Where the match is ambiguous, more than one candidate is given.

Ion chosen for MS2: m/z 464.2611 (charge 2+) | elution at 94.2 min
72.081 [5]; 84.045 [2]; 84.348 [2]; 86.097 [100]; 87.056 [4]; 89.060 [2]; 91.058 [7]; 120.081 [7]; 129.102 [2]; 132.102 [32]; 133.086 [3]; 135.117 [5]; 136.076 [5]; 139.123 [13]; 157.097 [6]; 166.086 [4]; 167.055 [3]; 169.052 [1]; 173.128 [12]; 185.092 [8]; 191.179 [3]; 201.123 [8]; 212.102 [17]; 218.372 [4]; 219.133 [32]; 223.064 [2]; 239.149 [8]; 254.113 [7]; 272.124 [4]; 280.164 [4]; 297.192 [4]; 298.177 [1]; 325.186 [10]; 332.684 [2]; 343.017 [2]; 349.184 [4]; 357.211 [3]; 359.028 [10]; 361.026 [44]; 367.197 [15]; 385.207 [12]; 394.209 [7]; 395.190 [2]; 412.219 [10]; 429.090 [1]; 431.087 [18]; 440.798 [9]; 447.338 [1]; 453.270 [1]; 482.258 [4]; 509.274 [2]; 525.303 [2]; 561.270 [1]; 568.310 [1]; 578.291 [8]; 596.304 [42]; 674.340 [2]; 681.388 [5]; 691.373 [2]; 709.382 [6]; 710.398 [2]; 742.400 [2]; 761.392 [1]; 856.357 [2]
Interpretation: SPSLPNISL (confidence 98%)
Modified residues: none | Precursor mass error: +0.4 ppm | Intensity explained: 63% | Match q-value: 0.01 | Measured neutral mass: 926.508 Da
Marked peaks: 86.097 is imm(L/I); 87.056 is imm(N); 132.102 is y1; 157.097 is a2; 185.092 is b2; 201.123 is y2-H2O; 212.102 is internal-PN; 219.133 is y2; 254.113 is b3-H2O; 272.124 is b3; 280.164 is internal-PSL-H2O; 298.177 is internal-PSL; 325.186 is internal-LPN; 357.211 is a4; 367.197 is b4-H2O; 385.207 is b4; 412.219 is internal-SLPN; 482.258 is b5; 509.274 is internal-PSLPN; 525.303 is y5-H2O; 568.310 is a6; 578.291 is b6-H2O; 596.304 is b6; 681.388 is a7; 691.373 is b7-H2O; 709.382 is b7

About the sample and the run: organism=Homo sapiens. Experimental condition: extract: MHC class I immunoprecipitated peptides. The peptides went into the measurement without being digested by a protease. Source instrument: orbitrap.